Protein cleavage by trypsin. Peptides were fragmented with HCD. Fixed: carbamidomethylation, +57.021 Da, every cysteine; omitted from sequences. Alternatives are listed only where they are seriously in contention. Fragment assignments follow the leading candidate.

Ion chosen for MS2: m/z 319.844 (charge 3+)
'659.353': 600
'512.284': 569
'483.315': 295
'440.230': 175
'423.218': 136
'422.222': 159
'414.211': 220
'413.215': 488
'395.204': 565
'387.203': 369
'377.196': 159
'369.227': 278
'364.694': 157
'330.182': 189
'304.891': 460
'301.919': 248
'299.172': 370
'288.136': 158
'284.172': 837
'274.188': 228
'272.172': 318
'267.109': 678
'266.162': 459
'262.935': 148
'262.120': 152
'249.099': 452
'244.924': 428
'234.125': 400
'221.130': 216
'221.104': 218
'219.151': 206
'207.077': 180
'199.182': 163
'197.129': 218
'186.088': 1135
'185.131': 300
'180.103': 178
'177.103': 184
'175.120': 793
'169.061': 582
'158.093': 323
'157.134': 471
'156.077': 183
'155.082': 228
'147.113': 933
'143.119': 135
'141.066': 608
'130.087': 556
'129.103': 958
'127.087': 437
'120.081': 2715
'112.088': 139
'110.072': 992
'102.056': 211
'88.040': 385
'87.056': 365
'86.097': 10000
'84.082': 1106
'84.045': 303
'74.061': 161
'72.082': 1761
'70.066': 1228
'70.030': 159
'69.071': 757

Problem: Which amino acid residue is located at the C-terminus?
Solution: K, lysine.

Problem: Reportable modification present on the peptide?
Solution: No, none.

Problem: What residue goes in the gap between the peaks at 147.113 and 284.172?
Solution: It works out to 137.059, which fits histidine (H) (residue mass 137.059).

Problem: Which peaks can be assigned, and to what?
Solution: y(1) = 147.113, y(1)++ = 74.061, y(2) = 284.172, y(3) = 413.215, y(4) = 512.284, y(5) = 659.353, y(5)++ = 330.182, y(6)++ = 387.203, b(2) = 185.131, b(3) = 299.172, y(1)-H2O = 129.103, y(1)-NH3 = 130.087, y(2)-H2O = 266.162, y(3)-H2O = 395.204, y(7)-NH3++ = 414.211, a(2) = 157.134, int AN-CO = 158.093, int AN = 186.088, int NF-CO = 234.125, int EH-H2O = 249.099, int NF = 262.120, int EH = 267.109, imm(V) = 72.082, imm(E-H2O) = 84.045, imm(K-NH3) = 84.082, imm(L/I) = 86.097, imm(N) = 87.056, imm(E) = 102.056, imm(H) = 110.072, imm(F) = 120.081

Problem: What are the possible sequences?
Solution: IANFVEHK 99%